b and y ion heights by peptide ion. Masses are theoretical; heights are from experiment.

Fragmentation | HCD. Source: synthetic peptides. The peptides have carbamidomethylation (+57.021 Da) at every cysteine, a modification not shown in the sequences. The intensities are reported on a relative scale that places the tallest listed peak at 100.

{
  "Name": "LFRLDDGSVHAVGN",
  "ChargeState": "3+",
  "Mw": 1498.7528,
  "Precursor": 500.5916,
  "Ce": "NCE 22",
  "ms2": [[133.061,46,"y1"],[190.082,42,"y2"],[261.160,3,"b2"],[289.151,2,"y3"],[323.190,6,"b5 2+"],[342.177,3,"y7 2+"],[360.188,1,"y4"],[370.688,4,"y8 2+"],[380.703,11,"b6 2+"],[409.214,6,"b7 2+"],[417.261,1,"b3"],[452.730,5,"b8 2+"],[497.247,4,"y5"],[570.793,17,"b10 2+"],[596.315,7,"y6"],[606.312,45,"b11 2+"],[620.307,13,"y12 2+"],[645.372,4,"b5"],[655.846,90,"b12 2+"],[683.347,5,"y7"],[684.357,100,"b13 2+"],[693.842,20,"y13 2+"],[740.369,3,"y8"],[760.399,5,"b6"],[817.420,3,"b7"],[855.396,1,"y9"],[904.452,2,"b8"],[1003.521,1,"b9"]]
}

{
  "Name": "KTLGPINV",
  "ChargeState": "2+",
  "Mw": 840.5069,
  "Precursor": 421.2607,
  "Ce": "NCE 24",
  "ms2": [[118.086,34,"y1"],[230.150,6,"b2"],[232.129,58,"y2"],[249.158,11,"b5 2+"],[305.700,8,"b6 2+"],[343.234,19,"b3"],[345.213,2,"y3"],[362.721,9,"b7 2+"],[400.255,24,"b4"],[442.266,6,"y4"],[497.308,32,"b5"],[499.287,13,"y5"],[610.392,100,"b6"],[612.372,5,"y6"],[724.435,72,"b7"]]
}

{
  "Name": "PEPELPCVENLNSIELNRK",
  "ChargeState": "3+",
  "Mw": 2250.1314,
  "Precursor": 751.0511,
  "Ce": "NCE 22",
  "ms2": [[227.103,49,"b2"],[453.198,3,"b4"],[566.282,9,"b5"],[659.383,1,"y5"],[843.436,40,"y14 2+"],[859.500,1,"y7"],[899.978,7,"y15 2+"],[964.499,3,"y16 2+"],[973.543,3,"y8"],[1013.025,100,"y17 2+"],[1077.547,3,"y18 2+"]]
}

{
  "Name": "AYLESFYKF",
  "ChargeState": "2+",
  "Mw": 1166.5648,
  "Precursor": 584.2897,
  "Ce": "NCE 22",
  "ms2": [[166.086,18,"y1"],[235.108,65,"b2"],[294.181,15,"y2"],[348.192,21,"b3"],[457.245,8,"y3"],[467.239,19,"y7 2+"],[477.234,11,"b4"],[501.750,6,"b8 2+"],[548.771,9,"y8 2+"],[564.266,4,"b5"],[604.313,7,"y4"],[691.345,36,"y5"],[711.335,6,"b6"],[820.388,57,"y6"],[874.398,13,"b7"],[933.472,100,"y7"],[1002.493,8,"b8"],[1096.535,4,"y8"]]
}

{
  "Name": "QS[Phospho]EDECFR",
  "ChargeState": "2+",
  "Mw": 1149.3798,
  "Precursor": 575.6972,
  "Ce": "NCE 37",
  "ms2": [[175.119,100,"y1"],[322.187,54,"y2"],[482.218,76,"y3"],[611.261,82,"y4"],[726.288,84,"y5"],[855.330,20,"y6"]]
}

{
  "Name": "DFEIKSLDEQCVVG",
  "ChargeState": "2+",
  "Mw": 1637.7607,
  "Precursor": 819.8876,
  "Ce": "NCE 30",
  "ms2": [[175.108,43,"y2"],[263.103,63,"b2"],[274.176,6,"y3"],[392.145,100,"b3"],[434.207,9,"y4"],[505.229,32,"b4"],[539.259,8,"b9 2+"],[562.265,5,"y5"],[603.288,13,"b10 2+"],[633.324,9,"b5"],[683.303,47,"b11 2+"],[720.356,9,"b6"],[833.440,15,"b7"],[948.467,28,"b8"],[1077.510,22,"b9"],[1134.546,8,"y10"],[1205.568,29,"b10"],[1365.599,7,"b11"],[1464.667,6,"b12"]]
}

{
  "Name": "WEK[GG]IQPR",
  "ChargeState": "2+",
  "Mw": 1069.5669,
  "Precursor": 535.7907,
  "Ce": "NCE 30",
  "ms2": [[175.119,26,"y1"],[272.172,80,"y2"],[316.129,27,"b2"],[378.230,12,"y5 2+"],[400.230,66,"y3"],[442.751,8,"y6 2+"],[513.314,81,"y4"],[558.267,24,"b3"],[671.351,7,"b4"],[755.452,100,"y5"],[884.495,66,"y6"]]
}

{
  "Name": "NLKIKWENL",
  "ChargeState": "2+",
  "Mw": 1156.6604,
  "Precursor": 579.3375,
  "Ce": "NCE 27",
  "ms2": [[132.102,12,"y1"],[228.134,44,"b2"],[246.145,31,"y2"],[356.229,12,"b3"],[456.769,12,"b7 2+"],[465.774,50,"y7 2+"],[469.313,31,"b4"],[513.790,19,"b8 2+"],[522.316,19,"y8 2+"],[561.267,12,"y4"],[597.408,6,"b5"],[689.362,44,"y5"],[783.488,12,"b6"],[802.446,88,"y6"],[912.530,31,"b7"],[930.541,100,"y7"]]
}

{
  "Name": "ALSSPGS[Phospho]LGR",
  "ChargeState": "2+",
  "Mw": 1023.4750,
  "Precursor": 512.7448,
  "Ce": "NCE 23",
  "ms2": [[185.128,22,"b2"],[232.140,1,"y2"],[272.160,7,"b3"],[333.652,15,"y6 2+"],[359.193,3,"b4"],[377.168,6,"y7 2+"],[420.684,13,"y8 2+"],[477.226,3,"y9 2+"],[513.267,100,"b6"],[569.244,2,"y5"],[666.297,32,"y6"],[753.329,9,"y7"],[840.361,40,"y8"]]
}

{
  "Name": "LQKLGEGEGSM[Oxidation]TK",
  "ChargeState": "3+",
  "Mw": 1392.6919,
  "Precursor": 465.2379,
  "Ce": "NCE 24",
  "ms2": [[147.113,1,"y1"],[242.150,16,"b2"],[248.160,3,"y2"],[270.128,2,"y5 2+"],[334.650,1,"y6 2+"],[335.200,4,"b6 2+"],[363.160,3,"y7 2+"],[363.711,2,"b7 2+"],[370.245,3,"b3"],[395.196,2,"y3"],[428.232,7,"b8 2+"],[482.228,5,"y4"],[483.329,2,"b4"],[512.734,3,"y10 2+"],[539.249,39,"y5"],[576.782,100,"y11 2+"],[624.300,1,"b12 2+"],[640.811,62,"y12 2+"],[668.292,6,"y6"],[669.393,5,"b6"],[725.313,16,"y7"],[854.356,1,"y8"],[911.378,7,"y9"],[1024.462,7,"y10"]]
}

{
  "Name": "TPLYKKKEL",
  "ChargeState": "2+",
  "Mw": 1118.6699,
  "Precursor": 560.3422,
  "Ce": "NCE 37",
  "ms2": [[132.102,14,"y1"],[199.108,54,"b2"],[261.145,3,"y2"],[312.192,38,"b3"],[389.239,47,"y3"],[404.750,16,"y6 2+"],[430.274,6,"b7 2+"],[461.292,24,"y7 2+"],[475.255,10,"b4"],[494.795,12,"b8 2+"],[509.818,93,"y8 2+"],[517.334,54,"y4"],[603.350,7,"b5"],[645.429,53,"y5"],[731.445,6,"b6"],[808.493,100,"y6"],[859.540,3,"b7"],[921.577,49,"y7"],[988.583,2,"b8"],[1018.630,8,"y8"]]
}

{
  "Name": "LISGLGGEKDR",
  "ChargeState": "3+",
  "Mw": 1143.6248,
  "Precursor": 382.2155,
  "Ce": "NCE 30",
  "ms2": [[175.119,19,"y1"],[227.175,7,"b2"],[290.146,4,"y2"],[302.656,6,"y5 2+"],[331.167,41,"y6 2+"],[387.709,29,"y7 2+"],[416.220,24,"y8 2+"],[418.241,12,"y3"],[459.736,61,"y9 2+"],[516.278,7,"y10 2+"],[547.283,5,"y4"],[604.305,21,"y5"],[661.326,100,"y6"],[774.410,9,"y7"],[831.432,10,"y8"],[918.464,9,"y9"]]
}